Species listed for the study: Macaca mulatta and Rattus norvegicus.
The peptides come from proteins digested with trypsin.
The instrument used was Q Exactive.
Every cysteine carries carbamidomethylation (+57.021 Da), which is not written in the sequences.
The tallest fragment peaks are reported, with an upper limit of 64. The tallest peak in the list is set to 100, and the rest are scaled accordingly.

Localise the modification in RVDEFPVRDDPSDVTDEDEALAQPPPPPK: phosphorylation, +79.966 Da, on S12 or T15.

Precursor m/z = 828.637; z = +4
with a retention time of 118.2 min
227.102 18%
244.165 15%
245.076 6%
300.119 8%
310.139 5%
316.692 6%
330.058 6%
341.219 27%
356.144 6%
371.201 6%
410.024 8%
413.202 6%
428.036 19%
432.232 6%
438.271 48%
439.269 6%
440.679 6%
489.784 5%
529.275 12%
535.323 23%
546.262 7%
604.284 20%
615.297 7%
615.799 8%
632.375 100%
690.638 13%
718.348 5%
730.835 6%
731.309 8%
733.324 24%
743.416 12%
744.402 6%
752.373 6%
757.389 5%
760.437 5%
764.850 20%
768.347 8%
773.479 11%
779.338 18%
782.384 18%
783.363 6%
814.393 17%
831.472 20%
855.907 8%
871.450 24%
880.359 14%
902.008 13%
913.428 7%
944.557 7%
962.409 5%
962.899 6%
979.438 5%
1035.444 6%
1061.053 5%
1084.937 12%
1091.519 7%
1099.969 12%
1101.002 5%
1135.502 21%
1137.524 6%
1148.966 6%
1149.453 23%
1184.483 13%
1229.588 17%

site: T15 | peptide: RVDEFPVRDDPSDVT(ph)DEDEALAQPPPPPK. b13 2+ at 764.850 and b14 2+ at 814.393: consistent with T15, not with S12.

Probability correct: 0.85
Could also be: RVDEFPVRDDPS(ph)DVTDEDEALAQPPPPPK (confidence 0.10)
Interpreted peaks (best match): 244.165: y2 | 245.076: internal DE | 300.119: internal DPS | 316.692: y6 2+ | 341.219: y3 | 371.201: b3 | 438.271: y4 | 535.323: y5 | 615.297: b10 2+ | 615.799: b10 2+ isotope | 632.375: y6 | 743.416: y7-NH3 | 752.373: y14 2+ | 760.437: y7 | 764.850: b13 2+ | 814.393: b14 2+ | 831.472: y8 | 855.907: b15-H3PO4 2+ | 913.428: b16-H3PO4 2+ | 944.557: y9 | 962.409: b16 2+ | 1035.444: b18-H3PO4 2+ | 1099.969: b19-H3PO4 2+ | 1135.502: b20-H3PO4 2+ | 1148.966: b19 2+ | 1184.483: b20 2+ | 1229.588: b10